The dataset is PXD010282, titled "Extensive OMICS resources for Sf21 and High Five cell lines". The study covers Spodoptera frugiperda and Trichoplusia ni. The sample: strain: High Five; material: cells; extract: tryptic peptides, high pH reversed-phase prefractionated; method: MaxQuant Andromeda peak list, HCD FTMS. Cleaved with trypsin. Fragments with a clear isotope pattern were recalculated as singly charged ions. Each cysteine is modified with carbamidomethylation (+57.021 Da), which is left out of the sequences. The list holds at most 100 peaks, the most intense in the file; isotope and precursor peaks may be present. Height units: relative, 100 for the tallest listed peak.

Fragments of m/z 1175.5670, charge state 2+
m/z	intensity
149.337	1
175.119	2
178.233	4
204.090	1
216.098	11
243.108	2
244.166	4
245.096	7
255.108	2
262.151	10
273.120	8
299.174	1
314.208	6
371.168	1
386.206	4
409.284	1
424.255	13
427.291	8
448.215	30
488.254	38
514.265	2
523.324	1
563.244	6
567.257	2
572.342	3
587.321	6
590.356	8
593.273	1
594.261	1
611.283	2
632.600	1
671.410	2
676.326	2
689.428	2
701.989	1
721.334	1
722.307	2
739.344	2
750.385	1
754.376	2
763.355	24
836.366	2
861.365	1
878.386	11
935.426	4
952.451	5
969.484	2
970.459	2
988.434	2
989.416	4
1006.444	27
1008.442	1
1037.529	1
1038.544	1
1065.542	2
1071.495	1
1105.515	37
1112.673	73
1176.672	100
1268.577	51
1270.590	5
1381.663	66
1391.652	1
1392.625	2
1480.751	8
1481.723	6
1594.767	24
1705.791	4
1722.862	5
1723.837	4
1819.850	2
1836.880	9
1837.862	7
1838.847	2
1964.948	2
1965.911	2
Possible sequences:
* NTGLQNQNVLYVQDSLDGESR, high, 99%
Modifications: none | Calculated mass: 2349.1197 Da | Error: -0.1 ppm | Intensity explained: 52% | Bonds covered: 17 of 20 | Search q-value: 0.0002 | Protein: Prolyl endopeptidase (LOC113496371, A0A7E5VSN9) | Precursor neutral mass: 2349.119 Da | Residues the ladder does not order: N1-T2, N6-Q7, G18-E19
Annotated peaks: {"175.119": "y1", "216.098": "b2", "243.108": "int(QN)", "255.108": "b3-H2O", "262.151": "y2", "273.120": "b3", "299.174": "int(GLQ)", "371.168": "int(QNQ)", "386.206": "b4", "448.215": "y4", "514.265": "b5", "563.244": "y5", "611.283": "b6-NH3", "676.326": "y6", "739.344": "b7-NH3", "763.355": "y7", "861.365": "y8-NH3", "878.386": "y8", "952.451": "b9-NH3", "969.484": "b9", "988.434": "y9-H2O", "989.416": "y9-NH3", "1006.444": "y9", "1065.542": "b10-NH3", "1105.515": "y10", "1268.577": "y11", "1381.663": "y12", "1480.751": "y13", "1594.767": "y14", "1705.791": "y15-NH3", "1819.850": "y16-NH3", "1836.880": "y16", "1964.948": "y17"}